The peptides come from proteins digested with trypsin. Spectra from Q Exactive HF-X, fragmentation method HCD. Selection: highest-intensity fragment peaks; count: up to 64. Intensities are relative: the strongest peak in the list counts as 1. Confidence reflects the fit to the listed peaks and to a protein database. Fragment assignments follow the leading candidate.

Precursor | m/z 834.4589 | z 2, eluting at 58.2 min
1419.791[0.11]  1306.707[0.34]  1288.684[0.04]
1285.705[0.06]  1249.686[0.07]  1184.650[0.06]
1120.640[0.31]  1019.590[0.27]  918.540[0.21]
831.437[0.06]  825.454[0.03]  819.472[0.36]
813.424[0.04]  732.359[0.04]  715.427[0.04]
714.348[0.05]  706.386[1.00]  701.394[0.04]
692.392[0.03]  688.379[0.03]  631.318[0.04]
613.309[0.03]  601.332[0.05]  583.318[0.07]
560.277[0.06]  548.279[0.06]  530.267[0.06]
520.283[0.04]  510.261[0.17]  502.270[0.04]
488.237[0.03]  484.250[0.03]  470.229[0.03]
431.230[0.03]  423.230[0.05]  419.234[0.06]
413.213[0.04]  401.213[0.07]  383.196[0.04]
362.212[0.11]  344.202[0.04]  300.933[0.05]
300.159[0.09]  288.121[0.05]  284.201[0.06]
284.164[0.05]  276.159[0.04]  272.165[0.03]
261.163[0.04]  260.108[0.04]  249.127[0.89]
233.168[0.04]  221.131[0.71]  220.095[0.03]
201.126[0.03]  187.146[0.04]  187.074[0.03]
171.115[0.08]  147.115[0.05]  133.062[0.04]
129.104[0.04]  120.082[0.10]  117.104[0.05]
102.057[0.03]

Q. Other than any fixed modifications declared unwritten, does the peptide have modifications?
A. No, none.

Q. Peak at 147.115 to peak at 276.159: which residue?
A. The peaks are 129.044 apart, matching glutamate (E) with residue mass 129.043.

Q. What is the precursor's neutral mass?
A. Computed: 1666.903 Da. Method: (m/z − 1.00728) × 2.

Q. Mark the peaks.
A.
- y1 +K, 147.115
- y2 +E, 276.159
- y3 +F, 423.230
- y4 +S, 510.261
- y6 +PV, 706.386
- y7 +I, 819.472
- y8 +V, 918.540
- y9 +T, 1019.590
- y10 +T, 1120.640
- y11 +E, 1249.686
- y12 +G, 1306.707
- y13 +L, 1419.791
- b2 +TF, 249.127
- b3 +L, 362.212
- b4 +G, 419.234
- b5 +E, 548.279
- y1-H2O, 129.104
- y6-H2O, 688.379
- y12-H2O, 1288.684
- y13-H2O 2+, 701.394
- b3-H2O, 344.202
- b5-H2O, 530.267
- b6-H2O, 631.318
- b7-H2O, 732.359
- b8-H2O, 831.437
- a2, 221.131
- a5, 520.283
- parent-H2O 2+, 825.454
- internal LG, 171.115
- internal GE, 187.074
- internal TV, 201.126
- internal FL-CO, 233.168
- internal FL, 261.163
- internal PVS, 284.164
- internal GET, 288.121
- internal LGE, 300.159
- internal PVSFE, 560.277
- immonium E, 102.057
- immonium F, 120.082

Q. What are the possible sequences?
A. {"TFLGETTVIPVSFEK": 0.99}

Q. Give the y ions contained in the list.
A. y1, y2, y3, y4, y6, y7, y8, y9, y10, y11, y12 and y13.

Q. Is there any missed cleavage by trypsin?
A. None were missed.

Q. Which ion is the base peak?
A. The peak at m/z 706.386 is assigned to y6, which represents the last 6 residues (PVSFEK), charge 1+.

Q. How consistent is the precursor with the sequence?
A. Expected m/z 834.4482; deviation +12.9 ppm.